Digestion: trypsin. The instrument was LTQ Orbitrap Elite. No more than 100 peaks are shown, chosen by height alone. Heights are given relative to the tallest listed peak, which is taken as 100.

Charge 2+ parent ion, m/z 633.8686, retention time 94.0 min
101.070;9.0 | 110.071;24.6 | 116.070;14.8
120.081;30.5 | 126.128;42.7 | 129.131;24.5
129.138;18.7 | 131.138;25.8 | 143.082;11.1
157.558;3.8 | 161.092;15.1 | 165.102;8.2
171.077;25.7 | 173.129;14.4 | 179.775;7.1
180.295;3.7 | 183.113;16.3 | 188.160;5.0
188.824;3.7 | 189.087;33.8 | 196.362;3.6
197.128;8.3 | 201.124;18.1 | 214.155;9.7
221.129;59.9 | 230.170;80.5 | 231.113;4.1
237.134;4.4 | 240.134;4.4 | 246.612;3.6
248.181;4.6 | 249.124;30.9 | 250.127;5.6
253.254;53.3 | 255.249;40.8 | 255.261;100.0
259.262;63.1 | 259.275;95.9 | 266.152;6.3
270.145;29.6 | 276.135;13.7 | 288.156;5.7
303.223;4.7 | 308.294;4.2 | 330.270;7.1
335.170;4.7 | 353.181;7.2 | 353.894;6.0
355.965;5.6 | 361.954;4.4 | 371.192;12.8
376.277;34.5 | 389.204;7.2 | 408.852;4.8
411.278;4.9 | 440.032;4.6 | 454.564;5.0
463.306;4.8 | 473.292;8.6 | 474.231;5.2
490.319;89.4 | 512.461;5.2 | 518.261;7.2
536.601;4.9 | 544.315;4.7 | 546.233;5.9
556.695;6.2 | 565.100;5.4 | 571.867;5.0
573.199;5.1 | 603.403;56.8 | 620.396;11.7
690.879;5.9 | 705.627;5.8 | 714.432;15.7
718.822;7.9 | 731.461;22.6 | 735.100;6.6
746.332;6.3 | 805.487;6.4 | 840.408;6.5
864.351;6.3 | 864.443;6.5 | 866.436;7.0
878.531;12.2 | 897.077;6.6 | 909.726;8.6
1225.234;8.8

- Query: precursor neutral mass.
  1265.723 Da, obtained as 2 × (m/z − 1.00728).

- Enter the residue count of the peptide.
  9 residues in total.

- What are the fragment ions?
  - 376.277: y1
- 490.319: y2
- 603.403: y3
- 731.461: y4
- 878.531: y5
- 189.087: b2
- 288.156: b3
- 389.204: b4
- 473.292: y2-NH3
- 714.432: y4-NH3
- 171.077: b2-H2O
- 270.145: b3-H2O
- 371.192: b4-H2O
- 518.261: b5-H2O
- 161.092: a2
- 101.070: immonium Q
- 120.081: immonium F
- 230.170: tag ion
- 126.128: reporter ion
- 129.131: reporter ion
- 129.138: reporter ion
- 131.138: reporter ion

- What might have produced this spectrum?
  STVTFQINK[TMT6plex]
How sure: confident, 99%

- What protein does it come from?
  C1q domain-containing protein (MGAL_10B051593, A0A8B6DDP0), residues 270 to 278; number of other genes with the same peptide: 1.

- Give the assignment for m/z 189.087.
  m/z 189.087 is due to b2, that is, the first 2 residues (ST), charge 1+.

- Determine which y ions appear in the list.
  y1, y2, y3, y4 and y5.

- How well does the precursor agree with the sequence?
  Computed m/z 633.8664, giving +3.5 ppm error.